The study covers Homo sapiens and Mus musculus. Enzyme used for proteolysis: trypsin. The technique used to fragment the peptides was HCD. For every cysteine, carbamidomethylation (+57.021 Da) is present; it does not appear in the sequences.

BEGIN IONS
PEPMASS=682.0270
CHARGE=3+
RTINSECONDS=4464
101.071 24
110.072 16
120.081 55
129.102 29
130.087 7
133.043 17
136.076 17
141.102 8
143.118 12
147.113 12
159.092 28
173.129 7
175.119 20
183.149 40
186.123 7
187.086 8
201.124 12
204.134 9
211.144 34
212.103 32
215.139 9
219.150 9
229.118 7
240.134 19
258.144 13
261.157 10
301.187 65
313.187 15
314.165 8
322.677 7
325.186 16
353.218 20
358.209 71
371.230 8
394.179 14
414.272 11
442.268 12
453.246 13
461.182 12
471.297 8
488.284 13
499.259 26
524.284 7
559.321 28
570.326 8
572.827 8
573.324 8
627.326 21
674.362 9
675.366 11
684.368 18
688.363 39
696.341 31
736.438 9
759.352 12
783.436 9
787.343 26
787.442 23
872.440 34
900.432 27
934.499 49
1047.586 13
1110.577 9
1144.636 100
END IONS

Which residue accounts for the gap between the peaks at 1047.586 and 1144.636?
A gap of 97.050 fits proline (P), residue mass 97.053.

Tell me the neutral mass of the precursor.
2043.059 Da, found by subtracting 1.00728 from the m/z and multiplying the difference by 3.

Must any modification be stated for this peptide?
None.

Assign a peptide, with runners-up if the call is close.
1) GRGIDQCIPLFVEAALER (near certain, 99%)

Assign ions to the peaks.
101.071 [imm Q]; 120.081 [imm F]; 133.043 [imm C(cam)]; 175.119 [y1]; 314.165 [b6++]; 394.179 [b7++]; 471.297 [internal IPLF]; 488.284 [y4]; 499.259 [b5]; 559.321 [y5]; 572.827 [y10++]; 573.324 [y10++ isotope]; 627.326 [b6]; 688.363 [y6]; 759.352 [a7]; 787.343 [b7]; 787.442 [y7]; 872.440 [a8]; 900.432 [b8]; 934.499 [y8]; 1047.586 [y9]; 1110.577 [b10]; 1144.636 [y10]

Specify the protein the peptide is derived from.
Importin-7 (IPO7, O95373, Homo sapiens), residues 751 to 768 (other genes whose proteins hold it: 1).